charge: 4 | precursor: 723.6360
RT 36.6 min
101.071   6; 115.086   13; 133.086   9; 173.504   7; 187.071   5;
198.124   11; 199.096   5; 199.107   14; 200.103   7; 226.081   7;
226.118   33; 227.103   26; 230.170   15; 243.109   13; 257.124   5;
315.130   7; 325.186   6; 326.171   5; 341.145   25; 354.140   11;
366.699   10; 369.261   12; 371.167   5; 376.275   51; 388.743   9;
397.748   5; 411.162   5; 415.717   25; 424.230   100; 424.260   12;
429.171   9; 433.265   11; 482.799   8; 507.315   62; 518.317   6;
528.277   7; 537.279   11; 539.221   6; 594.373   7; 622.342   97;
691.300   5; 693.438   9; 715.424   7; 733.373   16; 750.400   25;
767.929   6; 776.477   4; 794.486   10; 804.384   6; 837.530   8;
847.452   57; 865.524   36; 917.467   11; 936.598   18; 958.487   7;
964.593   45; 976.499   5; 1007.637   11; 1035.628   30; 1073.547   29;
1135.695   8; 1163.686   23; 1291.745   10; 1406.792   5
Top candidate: VLRPQVTAVAQQNQGEVPEPQDMK(tmt), probability 0.99
Elemental formula: C121[13C]4H208N35[15N]O40S
Mass error: -0.9 ppm
Share of listed intensity explained: 91%
Residues whose order the peaks leave open: V1-R3, P4-Q5, N13-V17
Peaks accounted for: {"101.07": "Imm-Q", "187.07": "internal GE", "198.12": "internal PQ-CO", "199.11": "internal PE-CO", "200.10": "internal AQ", "226.12": "internal PQ", "227.10": "internal PE", "230.17": "whole tag", "243.11": "internal QN", "257.12": "internal QQ", "315.13": "internal QGE", "325.19": "internal PQV", "326.17": "internal EVP", "341.15": "internal PQD", "366.70": "y4-H2O++", "369.26": "b3", "371.17": "internal QQN", "376.28": "y1", "388.74": "b7-H2O++", "397.75": "b7++", "415.72": "y5-NH3++", "424.23": "y5++", "424.26": "b8-H2O++", "429.17": "internal NQGE", "433.27": "b8++", "482.80": "b9++", "507.32": "y2", "518.32": "b10++", "528.28": "y7-H2O++", "537.28": "y7++", "594.37": "b5", "622.34": "y3", "693.44": "b6", "733.37": "y4-NH3", "750.40": "y4", "776.48": "b7-H2O", "794.49": "b7", "837.53": "a8", "847.45": "y5", "865.52": "b8", "936.60": "a9", "958.49": "y6-H2O", "964.59": "b9", "976.50": "y6", "1007.64": "a10", "1035.63": "b10", "1073.55": "y7", "1135.70": "a11", "1163.69": "b11", "1291.75": "b12"}

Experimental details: The sample material stems from Homo sapiens. Sample details: material: pituitary tumour tissue; clinical group: non-functioning pituitary tumour; extract: TiO2 phosphopeptide enrichment; tmt channels: non-invasive/non-recurrent (126), invasive (127, 129), recurrent (130); fraction: bRPLC fraction 10. Peptides were produced with trypsin as the protease. MS2 spectra: HCD, acquired on LTQ Orbitrap.